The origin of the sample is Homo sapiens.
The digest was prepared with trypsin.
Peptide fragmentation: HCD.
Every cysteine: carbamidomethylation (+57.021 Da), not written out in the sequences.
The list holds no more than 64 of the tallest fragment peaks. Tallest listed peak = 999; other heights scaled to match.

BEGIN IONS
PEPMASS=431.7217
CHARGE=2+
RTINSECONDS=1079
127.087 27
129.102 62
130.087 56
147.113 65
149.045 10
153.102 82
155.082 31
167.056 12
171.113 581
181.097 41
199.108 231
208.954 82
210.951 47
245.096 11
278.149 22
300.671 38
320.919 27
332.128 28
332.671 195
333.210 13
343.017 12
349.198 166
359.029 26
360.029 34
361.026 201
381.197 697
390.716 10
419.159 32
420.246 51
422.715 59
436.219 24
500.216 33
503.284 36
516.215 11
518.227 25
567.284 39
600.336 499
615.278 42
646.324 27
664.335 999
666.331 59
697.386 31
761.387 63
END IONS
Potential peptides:
* TPPM(+15.99)SSVK (prob. 99%)
Chemical formula: C36H63N9O13S
Monoisotopic mass: 861.4266 Da
Share of listed intensity explained: 85%
Protein's organism: Homo sapiens
Measured neutral mass: 861.429 Da
Order taken from the database: S6-V7
Fragment ions: 147.113 = y1; 333.210 = y3; 420.246 = y4; 567.284 = y5; 664.335 = y6; 332.671 = y6++; 761.387 = y7; 381.197 = y7++; 199.108 = b2; 129.102 = y1-H2O; 130.087 = y1-NH3; 503.284 = y5-CH4SO; 600.336 = y6-CH4SO; 646.324 = y6-H2O; 300.671 = y6-CH4SO++; 697.386 = y7-CH4SO; 349.198 = y7-CH4SO++; 181.097 = b2-H2O; 278.149 = b3-H2O; 171.113 = a2; 422.715 = p-H2O++; 245.096 = int. PM(+15.99); 332.128 = int. PM(+15.99)S; 419.159 = int. PM(+15.99)SS; 516.215 = int. PPM(+15.99)SS; 518.227 = int. PM(+15.99)SSV; 615.278 = int. PPM(+15.99)SSV